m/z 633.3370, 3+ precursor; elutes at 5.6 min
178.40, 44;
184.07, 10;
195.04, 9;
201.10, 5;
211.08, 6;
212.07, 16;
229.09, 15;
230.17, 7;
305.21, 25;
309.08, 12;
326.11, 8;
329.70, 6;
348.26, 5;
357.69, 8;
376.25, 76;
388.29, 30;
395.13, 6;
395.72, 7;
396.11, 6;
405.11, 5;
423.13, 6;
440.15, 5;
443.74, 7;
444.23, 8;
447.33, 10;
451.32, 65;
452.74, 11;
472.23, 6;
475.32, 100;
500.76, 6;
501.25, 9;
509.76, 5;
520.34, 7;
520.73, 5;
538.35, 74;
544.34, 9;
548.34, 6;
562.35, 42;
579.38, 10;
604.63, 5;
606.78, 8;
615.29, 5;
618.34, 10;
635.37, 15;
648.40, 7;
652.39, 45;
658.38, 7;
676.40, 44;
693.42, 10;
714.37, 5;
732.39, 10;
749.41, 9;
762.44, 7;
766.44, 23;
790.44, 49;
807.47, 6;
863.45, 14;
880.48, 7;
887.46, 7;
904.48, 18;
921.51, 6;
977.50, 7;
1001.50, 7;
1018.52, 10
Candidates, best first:
- (tmtpro)-AVSNNNNNNNSK(tmtpro) 99%
Modified residues: a TMTpro tag on the N-terminus and a TMTpro tag on K12 | Calculated mass: 1896.9899 Da | Mass error: -0.4 ppm | Explained intensity: 68% | Bond coverage: 11 of 11 | Protein match: Uncharacterized protein YLR361C-A (YLR361C-A, Q3E795) | Protein positions: 2-13 | Species: Saccharomyces cerevisiae | Measured neutral mass: 1896.989 Da | Residues the ladder does not order: none
Peak assignments:
- 201.10: internal NN-CO
- 229.09: internal NN
- 305.21: whole tag
- 348.26: a1
- 376.25: b1
- 447.33: a2
- 451.32: y1
- 475.32: b2
- 520.34: y2-H2O
- 538.35: y2
- 544.34: b3-H2O
- 562.35: b3
- 635.37: y3-NH3
- 648.40: a4
- 652.39: y3
- 658.38: b4-H2O
- 676.40: b4
- 749.41: y4-NH3
- 762.44: a5
- 766.44: y4
- 790.44: b5
- 863.45: y5-NH3
- 880.48: y5
- 887.46: b6-NH3
- 904.48: b6
- 977.50: y6-NH3
- 1001.50: b7-NH3
- 1018.52: b7

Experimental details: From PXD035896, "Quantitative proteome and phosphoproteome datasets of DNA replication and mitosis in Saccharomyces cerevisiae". The material is from Saccharomyces cerevisiae. enzyme=trypsin. Fragmentation was done with HCD.